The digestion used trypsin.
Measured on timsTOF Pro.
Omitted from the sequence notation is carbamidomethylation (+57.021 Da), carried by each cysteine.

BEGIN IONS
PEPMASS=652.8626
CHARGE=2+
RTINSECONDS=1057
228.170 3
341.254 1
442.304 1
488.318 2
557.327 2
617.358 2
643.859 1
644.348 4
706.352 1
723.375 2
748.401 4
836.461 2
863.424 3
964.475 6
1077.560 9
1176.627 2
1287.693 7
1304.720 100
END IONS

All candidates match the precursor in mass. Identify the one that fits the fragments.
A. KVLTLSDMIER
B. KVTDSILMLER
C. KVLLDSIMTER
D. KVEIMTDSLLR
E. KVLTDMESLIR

KVLTDMESLIR, listed as E.

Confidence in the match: 99%
Fragment ions:
228.170 → b2
341.254 → b3
442.304 → b4
488.318 → y4
557.327 → b5
617.358 → y5
643.859 → precursor-H2O²⁺
644.348 → precursor-NH3²⁺
748.401 → y6
863.424 → y7
964.475 → y8
1077.560 → y9
1176.627 → y10
1304.720 → precursor